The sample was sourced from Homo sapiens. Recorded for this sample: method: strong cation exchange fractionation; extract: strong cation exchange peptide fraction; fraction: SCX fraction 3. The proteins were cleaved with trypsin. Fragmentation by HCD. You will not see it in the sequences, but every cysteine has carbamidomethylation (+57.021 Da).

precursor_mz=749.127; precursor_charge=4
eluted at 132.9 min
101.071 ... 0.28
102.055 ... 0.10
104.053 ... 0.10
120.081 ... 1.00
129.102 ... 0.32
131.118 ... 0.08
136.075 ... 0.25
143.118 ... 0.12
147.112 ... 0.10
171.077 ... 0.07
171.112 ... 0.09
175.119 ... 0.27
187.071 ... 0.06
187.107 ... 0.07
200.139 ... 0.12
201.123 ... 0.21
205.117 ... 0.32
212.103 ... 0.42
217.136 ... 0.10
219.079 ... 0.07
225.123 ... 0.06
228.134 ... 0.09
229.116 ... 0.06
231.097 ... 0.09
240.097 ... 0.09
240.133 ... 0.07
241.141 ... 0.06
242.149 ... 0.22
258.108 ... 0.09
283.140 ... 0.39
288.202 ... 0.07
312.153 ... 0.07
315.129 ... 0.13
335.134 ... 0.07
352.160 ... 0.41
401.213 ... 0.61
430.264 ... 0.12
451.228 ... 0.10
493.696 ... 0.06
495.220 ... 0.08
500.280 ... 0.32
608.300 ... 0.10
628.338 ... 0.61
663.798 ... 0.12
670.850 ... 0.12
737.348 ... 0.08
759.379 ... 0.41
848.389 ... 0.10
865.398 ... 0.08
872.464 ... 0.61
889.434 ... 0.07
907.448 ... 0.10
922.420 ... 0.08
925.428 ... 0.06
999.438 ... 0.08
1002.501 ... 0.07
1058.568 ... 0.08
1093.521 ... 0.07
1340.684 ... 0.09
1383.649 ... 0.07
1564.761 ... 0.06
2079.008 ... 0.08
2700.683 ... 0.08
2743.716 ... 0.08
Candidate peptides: {"VAPPNADLEQGFQEGVPNASVIMQVPER with an M+1 precursor": "very likely, 90%"}
Modified residues: none
Calculated mass: 2991.4760 Da
Intensity explained: 64%
Protein: Mitochondrial fission factor (MFF, Q9GZY8)
Taxon: Homo sapiens
Neutral mass: 2992.479 Da (M+1 peak)
Residues the ladder does not order: V1-A2, P3-E9, Q10-V16, P17-A19, S20-V21, P26-E27
Identified fragments:
101.07 → imm. Q
102.06 → imm. E
104.05 → imm. M
120.08 → imm. F
143.12 → a2
171.11 → b2
175.12 → y1
187.07 → int(AD)
187.11 → int(SV)
200.14 → int(QV-28)
201.12 → int(DL-28)
212.10 → int(PN)
228.13 → int(QV)
229.12 → int(DL)
240.10 → int(EQ-18)
258.11 → int(EQ)
283.14 → int(PNA)
315.13 → int(EQG)
401.21 → y3
495.22 → int(PPNAD)
500.28 → y4
608.30 → int(PPNADL)
628.34 → y5
670.85 → y12^2+
759.38 → y6
872.46 → y7
889.43 → b9-18
907.45 → b9
1058.57 → y9
1340.68 → y12